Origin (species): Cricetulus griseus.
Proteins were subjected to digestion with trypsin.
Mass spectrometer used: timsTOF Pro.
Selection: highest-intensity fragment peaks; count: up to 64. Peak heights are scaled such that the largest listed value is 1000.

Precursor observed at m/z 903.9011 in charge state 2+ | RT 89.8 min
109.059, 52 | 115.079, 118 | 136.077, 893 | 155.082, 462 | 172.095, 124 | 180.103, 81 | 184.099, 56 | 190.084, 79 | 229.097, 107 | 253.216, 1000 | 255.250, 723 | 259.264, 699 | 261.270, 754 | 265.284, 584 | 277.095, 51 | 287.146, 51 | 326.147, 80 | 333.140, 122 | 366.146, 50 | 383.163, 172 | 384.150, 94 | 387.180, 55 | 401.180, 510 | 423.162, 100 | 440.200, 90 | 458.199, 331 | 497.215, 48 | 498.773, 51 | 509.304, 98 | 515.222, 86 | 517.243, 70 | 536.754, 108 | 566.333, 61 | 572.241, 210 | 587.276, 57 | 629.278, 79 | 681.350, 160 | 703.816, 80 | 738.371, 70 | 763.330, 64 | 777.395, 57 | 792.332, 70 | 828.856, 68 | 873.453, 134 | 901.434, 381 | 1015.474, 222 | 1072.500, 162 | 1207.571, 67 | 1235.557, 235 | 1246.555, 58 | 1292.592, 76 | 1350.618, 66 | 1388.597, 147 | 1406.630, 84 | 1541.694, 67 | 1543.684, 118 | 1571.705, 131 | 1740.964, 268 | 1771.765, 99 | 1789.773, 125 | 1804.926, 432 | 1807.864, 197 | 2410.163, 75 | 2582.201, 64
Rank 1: (+304.21)-GFGDGYNGYGGGPGGGN (0.99)
PTMs: a TMTpro tag on the N-terminus; Elemental formula: C72[13C]7H108N20[15N]2O27; Error: -3.0 ppm; Share of listed intensity explained: 34%; Backbone bonds with an ion: 12 of 16; Measured neutral mass: 1805.788 Da; Stretches of unproven order: G1-F2, P13-G15, G16-N17
Fragment annotation: 136.077 Imm-Y; 190.084 y2; 384.150 y5-NH3; 401.180 y5; 458.199 y6; 509.304 b2; 515.222 y7; 566.333 b3; 572.241 y8; 681.350 b4; 738.371 b5; 792.332 y10; 901.434 b6; 1015.474 b7; 1072.500 b8; 1207.571 a9; 1235.557 b9; 1292.592 b10; 1388.597 b12-H2O; 1406.630 b12; 1543.684 b14-NH3